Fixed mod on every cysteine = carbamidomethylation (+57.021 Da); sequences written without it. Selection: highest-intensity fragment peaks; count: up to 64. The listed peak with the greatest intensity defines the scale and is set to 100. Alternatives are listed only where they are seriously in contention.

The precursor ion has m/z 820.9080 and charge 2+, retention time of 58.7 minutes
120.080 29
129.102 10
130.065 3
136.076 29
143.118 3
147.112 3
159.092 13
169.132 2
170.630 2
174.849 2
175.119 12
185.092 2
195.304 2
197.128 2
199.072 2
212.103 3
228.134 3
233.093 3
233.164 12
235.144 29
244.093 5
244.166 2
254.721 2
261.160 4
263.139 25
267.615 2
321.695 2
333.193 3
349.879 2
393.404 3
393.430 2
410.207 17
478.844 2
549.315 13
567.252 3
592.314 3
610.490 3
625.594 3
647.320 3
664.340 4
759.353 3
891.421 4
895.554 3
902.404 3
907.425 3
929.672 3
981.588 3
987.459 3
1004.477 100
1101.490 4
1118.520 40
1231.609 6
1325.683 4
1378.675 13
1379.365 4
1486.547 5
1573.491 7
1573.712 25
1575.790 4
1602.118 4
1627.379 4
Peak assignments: 175.119 = y_1; 549.315 = y_4; 664.340 = y_5; 907.425 = y_7; 1004.477 = y_8; 1118.520 = y_9; 1231.609 = y_10; 1378.675 = y_11; 263.139 = b_2; 410.207 = b_3; 647.320 = y_5-NH3; 987.459 = y_8-NH3; 1101.490 = y_9-NH3; 235.144 = a_2; 212.103 = int NP; 228.134 = int LN; 233.164 = int FL-CO; 244.093 = int NE; 261.160 = int FL; 120.080 = imm. F; 136.076 = imm. Y
Peptide call: YVFLNPNEDQFVR
Assignment confidence: almost certain, 99%
Formula: C76H109N19O22
Theoretical neutral mass: 1639.7995 Da
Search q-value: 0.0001

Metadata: The biological material was derived from Schistosoma mansoni. Sample details: material: esophageal fragment; time: adult, 45 days after mouse infection. Protein digestion was performed with trypsin.